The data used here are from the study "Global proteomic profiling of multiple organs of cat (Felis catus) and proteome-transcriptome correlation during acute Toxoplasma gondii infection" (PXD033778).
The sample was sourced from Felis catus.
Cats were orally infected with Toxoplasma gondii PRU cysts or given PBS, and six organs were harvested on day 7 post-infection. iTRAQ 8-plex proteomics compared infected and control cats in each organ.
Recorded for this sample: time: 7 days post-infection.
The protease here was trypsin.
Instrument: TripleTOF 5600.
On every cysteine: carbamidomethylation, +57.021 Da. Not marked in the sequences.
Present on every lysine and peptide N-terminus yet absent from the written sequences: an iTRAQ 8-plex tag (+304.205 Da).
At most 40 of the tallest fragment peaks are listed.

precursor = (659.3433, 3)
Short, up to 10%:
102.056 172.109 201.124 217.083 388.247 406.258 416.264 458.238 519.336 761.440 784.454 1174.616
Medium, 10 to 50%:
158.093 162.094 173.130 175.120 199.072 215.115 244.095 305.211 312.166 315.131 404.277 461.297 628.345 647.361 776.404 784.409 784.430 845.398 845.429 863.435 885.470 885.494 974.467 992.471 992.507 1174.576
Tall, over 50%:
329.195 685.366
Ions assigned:
y1: 175.120
y3: 329.195
y4: 458.238
y6: 628.345
y7: 685.366
y8: 784.430
y9: 885.470
b1: 404.277
b2: 461.297
b4: 647.361
b5: 776.404
b6: 863.435
b7: 992.471
y1-NH3: 158.093
y2-NH3: 215.115
y3-NH3: 312.166
b6-H2O: 845.429
b7-H2O: 974.467
b9-H2O: 1174.576
int. VT: 201.124
intact tag: 305.211
Likeliest peptide: VGGEESEVTVGGLEPGR
Confidence: almost certain
Lower-ranked matches: -
Modifications: only the fixed ones; Monoisotopic mass: 1975.0165 Da; Precursor mass error: -4.3 ppm; Measured neutral mass: 1975.008 Da; Residues the ladder does not order: G3-E4, G12-L13, P15-G16